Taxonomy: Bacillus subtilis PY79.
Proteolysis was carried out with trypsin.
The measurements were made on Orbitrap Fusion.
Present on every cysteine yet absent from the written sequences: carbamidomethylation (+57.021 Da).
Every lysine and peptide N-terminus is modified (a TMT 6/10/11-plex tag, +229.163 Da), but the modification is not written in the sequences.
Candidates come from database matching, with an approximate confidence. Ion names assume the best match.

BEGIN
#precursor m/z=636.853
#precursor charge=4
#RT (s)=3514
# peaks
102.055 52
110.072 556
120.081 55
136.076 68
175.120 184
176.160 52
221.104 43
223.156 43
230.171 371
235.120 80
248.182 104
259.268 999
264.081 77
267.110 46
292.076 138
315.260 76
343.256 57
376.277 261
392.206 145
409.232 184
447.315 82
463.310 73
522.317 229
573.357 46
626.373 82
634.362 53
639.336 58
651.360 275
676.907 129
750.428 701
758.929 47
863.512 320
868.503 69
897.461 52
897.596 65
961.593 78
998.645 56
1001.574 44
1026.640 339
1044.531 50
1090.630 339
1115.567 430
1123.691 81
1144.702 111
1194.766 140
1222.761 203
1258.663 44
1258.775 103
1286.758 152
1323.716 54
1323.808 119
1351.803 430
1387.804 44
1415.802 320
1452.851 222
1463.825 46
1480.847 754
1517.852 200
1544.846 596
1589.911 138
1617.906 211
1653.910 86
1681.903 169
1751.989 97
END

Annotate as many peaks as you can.
175.120 (y1), 409.232 (y3), 522.317 (y4), 651.360 (y5), 750.428 (y6), 863.512 (y7), 1258.663 (y10), 343.256 (b1), 961.593 (b4), 1090.630 (b5), 1286.758 (b7), 1415.802 (b8), 1544.846 (b9), 1681.903 (b10), 392.206 (y3-NH3), 897.596 (b4-CH4SO), 1026.640 (b5-CH4SO), 1123.691 (b6-CH4SO), 1222.761 (b7-CH4SO), 1351.803 (b8-CH4SO), 1480.847 (b9-CH4SO), 1617.906 (b10-CH4SO), 315.260 (a1), 1387.804 (a8), 1653.910 (a10), 102.055 (Imm-E), 110.072 (Imm-H), 230.171 (cleaved tag)

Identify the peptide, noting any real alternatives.
LM(+15.99)NKEPVEEHIVELPHR, 99%